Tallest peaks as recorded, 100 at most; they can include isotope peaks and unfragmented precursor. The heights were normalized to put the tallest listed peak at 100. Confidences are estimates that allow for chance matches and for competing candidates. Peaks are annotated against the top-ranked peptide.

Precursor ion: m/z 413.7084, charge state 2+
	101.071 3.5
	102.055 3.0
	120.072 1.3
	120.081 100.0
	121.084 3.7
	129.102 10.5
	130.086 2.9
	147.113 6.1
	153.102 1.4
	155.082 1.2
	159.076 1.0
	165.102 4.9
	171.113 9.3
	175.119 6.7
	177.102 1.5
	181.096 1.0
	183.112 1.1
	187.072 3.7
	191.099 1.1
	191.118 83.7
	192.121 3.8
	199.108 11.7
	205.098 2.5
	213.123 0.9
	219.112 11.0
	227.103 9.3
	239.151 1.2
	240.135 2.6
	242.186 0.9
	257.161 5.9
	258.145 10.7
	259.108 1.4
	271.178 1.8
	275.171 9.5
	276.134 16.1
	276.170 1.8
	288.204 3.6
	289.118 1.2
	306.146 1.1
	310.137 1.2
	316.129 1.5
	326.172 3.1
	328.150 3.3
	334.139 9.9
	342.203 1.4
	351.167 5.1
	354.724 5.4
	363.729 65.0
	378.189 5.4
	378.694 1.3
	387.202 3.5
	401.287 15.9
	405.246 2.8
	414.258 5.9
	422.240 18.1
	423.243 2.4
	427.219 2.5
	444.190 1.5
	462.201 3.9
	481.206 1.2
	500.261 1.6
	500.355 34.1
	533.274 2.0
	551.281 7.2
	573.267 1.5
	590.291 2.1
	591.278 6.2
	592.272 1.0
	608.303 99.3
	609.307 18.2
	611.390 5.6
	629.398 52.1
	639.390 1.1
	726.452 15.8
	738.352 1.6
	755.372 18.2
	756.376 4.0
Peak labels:
- 147.113: y1
- 275.171: y2
- 422.240: y3
- 551.281: y4
- 608.303: y5
- 755.372: y6
- 378.189: y6^2
- 219.112: b2
- 276.134: b3
- 129.102: y1-18
- 130.086: y1-17
- 257.161: y2-18
- 258.145: y2-17
- 533.274: y4-18
- 590.291: y5-18
- 591.278: y5-17
- 738.352: y6-17
- 191.118: a2
- 159.076: internal GE-28
- 177.102: internal FG-28
- 187.072: internal GE
- 205.098: internal FG
- 316.129: internal FGE-18
- 334.139: internal FGE
- 462.201: internal GEFQ
- 481.206: internal FGEF
- 101.071: imm Q
- 102.055: imm E
- 120.081: imm F
- 121.084: imm F M+1
- 192.121: a2 M+1
- 378.694: y6^2 M+1
- 423.243: y3 M+1
- 609.307: y5 M+1
- 756.376: y6 M+1
Sequences that fit:
#1 AFGEFQK (99%)
Mods: none; Precursor error: +0.2 ppm; Intensity explained: 62%; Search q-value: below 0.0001; Species: Akkermansia muciniphila; Precursor neutral mass: 825.402 Da
Another precursor seems to contribute: TPEVIIR/2 at m/z 414.25, with y1 175.119, b2 199.108, y2 288.204, b3 328.150, y3 401.287, b4 427.219, y4 500.355, y5 629.398, y6 726.452

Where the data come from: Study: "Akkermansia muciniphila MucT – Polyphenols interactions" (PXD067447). Material from Akkermansia muciniphila ATCC BAA-835 was analysed. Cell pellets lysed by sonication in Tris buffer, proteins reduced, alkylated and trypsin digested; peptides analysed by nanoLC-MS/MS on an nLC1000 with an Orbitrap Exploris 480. Proteins were proteolysed with trypsin. Note that the data were acquired on Orbitrap Exploris 480 with HCD fragmentation.